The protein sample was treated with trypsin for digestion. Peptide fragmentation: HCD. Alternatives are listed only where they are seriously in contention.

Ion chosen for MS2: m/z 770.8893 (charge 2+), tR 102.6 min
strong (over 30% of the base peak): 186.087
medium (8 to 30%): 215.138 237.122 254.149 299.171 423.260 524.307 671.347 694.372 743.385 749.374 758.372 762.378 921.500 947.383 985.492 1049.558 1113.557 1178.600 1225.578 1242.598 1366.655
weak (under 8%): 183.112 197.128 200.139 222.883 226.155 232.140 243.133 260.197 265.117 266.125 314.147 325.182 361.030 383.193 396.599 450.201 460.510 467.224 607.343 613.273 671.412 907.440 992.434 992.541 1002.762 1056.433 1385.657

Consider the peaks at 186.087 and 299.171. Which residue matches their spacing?
The interval measures 113.084 and matches leucine or isoleucine (L/I), residue mass 113.084.

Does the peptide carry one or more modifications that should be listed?
Yes, it bears oxidation on M10.

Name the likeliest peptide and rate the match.
ANLEGANLSM(+15.99)TYLK (confident)

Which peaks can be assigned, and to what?
mz,ion
260.197,y2
423.260,y3
524.307,y4
671.347,y5
758.372,y6
985.492,y8
1113.557,y10
1242.598,y11
186.087,b2
299.171,b3
607.343,y5-CH4SO
694.372,y6-CH4SO
921.500,y8-CH4SO
992.541,y9-CH4SO
1049.558,y10-CH4SO
1178.600,y11-CH4SO
1225.578,y11-NH3
467.224,b5-H2O
762.378,precursor-NH3(2+)
215.138,internal-LE-CO
237.122,internal-TY-CO
243.133,internal-LE
265.117,internal-TY

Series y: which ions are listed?
y2, y3, y4, y5, y6, y8, y10 and y11.

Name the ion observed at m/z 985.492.
For m/z 985.492, the assignment is y8: the last 8 residues (NLSMTYLK), charge 1+.